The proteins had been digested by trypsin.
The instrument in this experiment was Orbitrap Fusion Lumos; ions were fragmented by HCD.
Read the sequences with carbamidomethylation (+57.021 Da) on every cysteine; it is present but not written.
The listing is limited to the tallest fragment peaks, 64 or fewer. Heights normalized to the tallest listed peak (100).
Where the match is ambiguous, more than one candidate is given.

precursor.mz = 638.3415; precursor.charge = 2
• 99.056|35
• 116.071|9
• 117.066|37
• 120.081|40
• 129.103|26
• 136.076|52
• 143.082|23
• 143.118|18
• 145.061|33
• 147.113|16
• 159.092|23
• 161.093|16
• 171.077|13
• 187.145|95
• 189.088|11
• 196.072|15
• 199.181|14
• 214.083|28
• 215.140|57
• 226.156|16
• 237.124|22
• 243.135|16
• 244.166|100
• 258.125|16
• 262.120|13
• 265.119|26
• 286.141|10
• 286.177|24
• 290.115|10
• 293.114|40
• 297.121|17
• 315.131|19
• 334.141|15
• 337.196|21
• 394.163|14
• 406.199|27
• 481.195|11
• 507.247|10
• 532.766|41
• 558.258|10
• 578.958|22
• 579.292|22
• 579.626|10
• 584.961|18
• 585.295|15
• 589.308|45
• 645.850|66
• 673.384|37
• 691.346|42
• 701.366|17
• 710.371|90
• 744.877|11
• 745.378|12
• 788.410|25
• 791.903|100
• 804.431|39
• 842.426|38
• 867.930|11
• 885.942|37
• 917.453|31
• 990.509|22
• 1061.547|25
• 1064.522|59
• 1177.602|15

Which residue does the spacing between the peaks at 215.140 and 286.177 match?
Spacing 71.037 -> alanine (A), residue mass 71.037.

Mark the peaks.
129.103  y1-18
147.113  y1
159.092  imm(W)
187.145  a2
215.140  b2
226.156  y2-18
244.166  y2
286.177  b3
691.346  y6
804.431  y7
990.509  y8
1061.547  y9

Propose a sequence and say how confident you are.
* TLAWLSMQTPK: 99%
Probable co-eluting peptide: GSSTYELIFEDCRIPK (3+, m/z 638.98): b2 145.061, y5 673.384, y6 788.410, y7 917.453, y8 1064.522, y9 1177.602